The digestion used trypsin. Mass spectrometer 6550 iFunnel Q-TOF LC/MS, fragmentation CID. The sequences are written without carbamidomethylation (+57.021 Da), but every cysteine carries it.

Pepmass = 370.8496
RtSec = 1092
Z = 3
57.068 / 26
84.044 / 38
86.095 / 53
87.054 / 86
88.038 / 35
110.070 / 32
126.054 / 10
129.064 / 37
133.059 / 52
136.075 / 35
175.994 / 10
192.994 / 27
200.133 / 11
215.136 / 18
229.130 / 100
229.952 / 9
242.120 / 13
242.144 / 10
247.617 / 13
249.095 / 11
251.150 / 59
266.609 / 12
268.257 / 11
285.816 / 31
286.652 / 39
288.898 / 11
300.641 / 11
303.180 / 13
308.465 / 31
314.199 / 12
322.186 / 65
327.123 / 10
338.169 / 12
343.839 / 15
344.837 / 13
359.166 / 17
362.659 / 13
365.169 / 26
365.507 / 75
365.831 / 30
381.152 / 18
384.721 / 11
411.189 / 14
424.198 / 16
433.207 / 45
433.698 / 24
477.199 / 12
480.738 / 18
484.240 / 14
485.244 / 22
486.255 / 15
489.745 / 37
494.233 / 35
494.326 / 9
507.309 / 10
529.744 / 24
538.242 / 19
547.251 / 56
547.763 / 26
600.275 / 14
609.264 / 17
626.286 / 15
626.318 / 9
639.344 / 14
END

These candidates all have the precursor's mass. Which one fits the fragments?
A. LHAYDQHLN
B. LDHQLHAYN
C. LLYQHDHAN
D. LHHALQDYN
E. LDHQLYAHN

Selected: A, LHAYDQHLN. The counts of b and y ions that match are 9 for A, 4 for B, 2 for C, 3 for D and 4 for E.

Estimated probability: 0.98
Peaks accounted for: 133.059 y1, 626.286 y5, 251.150 b2, 322.186 b3, 485.244 b4, 600.275 b5, 300.641 b5²⁺, 433.207 b7²⁺, 489.745 b8²⁺, 494.233 y4-NH3, 247.617 y4-NH3²⁺, 609.264 y5-NH3, 424.198 b7-H2O²⁺, 480.738 b8-H2O²⁺, 365.169 p-NH3³⁺, 381.152 internal DQH, 84.044 Q-NH3 immonium, 86.095 L/I immonium, 87.054 N immonium, 88.038 D immonium, 110.070 H immonium, 136.075 Y immonium